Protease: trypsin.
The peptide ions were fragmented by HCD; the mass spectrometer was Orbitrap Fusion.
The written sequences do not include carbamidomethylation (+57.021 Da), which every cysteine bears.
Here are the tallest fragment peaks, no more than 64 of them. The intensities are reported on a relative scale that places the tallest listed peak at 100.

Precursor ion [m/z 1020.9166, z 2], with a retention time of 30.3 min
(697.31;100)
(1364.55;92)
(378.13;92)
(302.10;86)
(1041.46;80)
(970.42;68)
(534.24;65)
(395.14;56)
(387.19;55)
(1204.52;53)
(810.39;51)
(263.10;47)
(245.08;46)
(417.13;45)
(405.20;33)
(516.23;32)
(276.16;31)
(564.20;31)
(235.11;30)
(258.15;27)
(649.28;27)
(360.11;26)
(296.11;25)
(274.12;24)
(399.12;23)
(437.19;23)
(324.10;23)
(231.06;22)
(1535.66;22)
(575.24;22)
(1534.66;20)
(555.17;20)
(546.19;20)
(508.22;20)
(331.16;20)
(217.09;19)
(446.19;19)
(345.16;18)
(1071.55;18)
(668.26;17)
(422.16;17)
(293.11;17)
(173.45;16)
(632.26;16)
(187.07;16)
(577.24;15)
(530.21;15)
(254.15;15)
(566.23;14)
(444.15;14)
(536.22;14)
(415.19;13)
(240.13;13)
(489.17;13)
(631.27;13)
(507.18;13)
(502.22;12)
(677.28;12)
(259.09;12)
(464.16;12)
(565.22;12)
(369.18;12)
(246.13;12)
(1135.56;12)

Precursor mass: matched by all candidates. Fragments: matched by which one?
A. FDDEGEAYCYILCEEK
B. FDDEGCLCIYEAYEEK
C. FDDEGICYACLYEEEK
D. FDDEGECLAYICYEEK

Candidate C, FDDEGICYACLYEEEK. b and y ions that find a matching peak: 8 for A, 8 for B, 15 for C and 7 for D.

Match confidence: firm, 99%
Peaks accounted for:
mz,ion
187.07,internal EG
231.06,internal DD
235.11,a_2
245.08,internal DE
246.13,internal IC-CO
258.15,y_2-H2O
259.09,internal EE
263.10,b_2
274.12,internal IC
276.16,y_2
293.11,internal YE
296.11,internal CY-CO
302.10,internal DEG
324.10,internal CY
345.16,internal ACL
378.13,b_3
387.19,y_3-H2O
395.14,internal CYA
405.20,y_3
415.19,internal DEGI
417.13,internal DDEG
422.16,internal YEE
437.19,internal ICY
489.17,b_4-H2O
507.18,b_4
516.23,y_4-H2O
534.24,y_4
546.19,b_5-H2O
555.17,internal CYAC
564.20,b_5
566.23,internal CLYE
649.28,a_6
677.28,b_6
697.31,y_5
810.39,y_6
970.42,y_7
1041.46,y_8
1204.52,y_9
1364.55,y_10
1534.66,y_12
1535.66,y_12+i